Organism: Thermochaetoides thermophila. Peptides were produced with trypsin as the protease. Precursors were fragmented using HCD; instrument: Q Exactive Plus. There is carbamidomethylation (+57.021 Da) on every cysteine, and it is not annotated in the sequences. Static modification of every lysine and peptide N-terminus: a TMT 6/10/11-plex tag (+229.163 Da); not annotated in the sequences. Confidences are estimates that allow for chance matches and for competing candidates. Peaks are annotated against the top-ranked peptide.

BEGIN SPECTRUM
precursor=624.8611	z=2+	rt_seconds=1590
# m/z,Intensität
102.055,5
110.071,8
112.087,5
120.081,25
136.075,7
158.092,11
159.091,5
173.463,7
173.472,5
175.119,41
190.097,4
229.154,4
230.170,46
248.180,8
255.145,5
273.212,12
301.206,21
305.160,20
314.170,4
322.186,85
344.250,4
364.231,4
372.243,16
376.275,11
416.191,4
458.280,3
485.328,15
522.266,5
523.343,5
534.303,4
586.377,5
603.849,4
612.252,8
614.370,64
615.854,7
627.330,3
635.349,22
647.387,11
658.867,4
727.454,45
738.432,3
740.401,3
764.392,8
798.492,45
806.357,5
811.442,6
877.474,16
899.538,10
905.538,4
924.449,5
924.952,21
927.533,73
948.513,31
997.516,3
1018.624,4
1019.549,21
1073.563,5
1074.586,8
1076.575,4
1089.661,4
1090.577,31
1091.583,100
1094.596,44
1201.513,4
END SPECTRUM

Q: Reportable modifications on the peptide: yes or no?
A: None to report.

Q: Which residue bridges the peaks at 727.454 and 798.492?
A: Here the gap is 71.038, a match for alanine (A) with its residue mass of 71.037.

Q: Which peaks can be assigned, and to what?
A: E immonium 102.055 | R-NH3 immonium 112.087 | F immonium 120.081 | y1-NH3 158.092 | y1 175.119 | cleaved tag 230.170 | a1 273.212 | b1 301.206 | y2-NH3 305.160 | int. ALE 314.170 | y2 322.186 | a2 344.250 | b2 372.243 | b3 485.328 | y4 522.266 | a4 586.377 | b4 614.370 | precursor-H2O++ 615.854 | y5 635.349 | b5 727.454 | y6 764.392 | b6 798.492 | y7 877.474 | a7 899.538 | b7 927.533 | y8 948.513

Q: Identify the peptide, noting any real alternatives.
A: AALELAEFR
Certainty: 99%

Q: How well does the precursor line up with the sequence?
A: The expected m/z is 624.8611, making the error 0.0 ppm.

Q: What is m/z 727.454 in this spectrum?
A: m/z 727.454 is due to b5, that is, the first 5 residues (AALEL), charge 1+.

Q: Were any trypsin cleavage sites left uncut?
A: None present.